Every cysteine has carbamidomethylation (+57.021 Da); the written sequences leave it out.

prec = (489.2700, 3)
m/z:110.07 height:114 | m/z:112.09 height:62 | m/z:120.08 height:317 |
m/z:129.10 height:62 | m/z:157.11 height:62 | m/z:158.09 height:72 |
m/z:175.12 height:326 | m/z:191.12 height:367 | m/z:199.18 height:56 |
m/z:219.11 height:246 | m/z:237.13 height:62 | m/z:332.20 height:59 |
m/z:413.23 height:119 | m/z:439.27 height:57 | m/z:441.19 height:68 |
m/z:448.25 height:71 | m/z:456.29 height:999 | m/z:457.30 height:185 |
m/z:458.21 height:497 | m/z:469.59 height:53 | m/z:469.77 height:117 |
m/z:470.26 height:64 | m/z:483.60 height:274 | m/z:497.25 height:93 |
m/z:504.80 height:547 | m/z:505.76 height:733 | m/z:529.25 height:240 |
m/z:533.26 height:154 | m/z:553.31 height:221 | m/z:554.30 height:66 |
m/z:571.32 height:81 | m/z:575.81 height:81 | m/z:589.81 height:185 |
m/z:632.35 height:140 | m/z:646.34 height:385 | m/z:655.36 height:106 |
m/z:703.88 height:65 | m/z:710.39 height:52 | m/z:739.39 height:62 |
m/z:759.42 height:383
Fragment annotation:
m/z 112.09: R-NH3 immonium
m/z 157.11: y1-H2O
m/z 158.09: y1-NH3
m/z 175.12: y1
m/z 439.27: y4-NH3
m/z 441.19: b3-NH3
m/z 448.25: b7 2+
m/z 456.29: y4
m/z 458.21: b3
m/z 483.60: precursor-NH3 3+
m/z 497.25: b8-NH3 2+
m/z 504.80: y9 2+
m/z 505.76: b8 2+
m/z 529.25: b4
m/z 553.31: y5-H2O
m/z 571.32: y5
m/z 589.81: b10 2+
m/z 646.34: b11 2+
m/z 655.36: y11 2+
m/z 710.39: y6-NH3
m/z 739.39: b6
Hits:
#1 RWDAPLRDPALR	secure, 99%
Chemical formula: C65H104N22O17
Calculated monoisotopic mass: 1464.7950 Da
Backbone bonds with an ion: 8 of 11
Order not fixed by the main ion series: W2-D3, P5-L6, P9-A10

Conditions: The sample derives from Homo sapiens. Frag. method: HCD.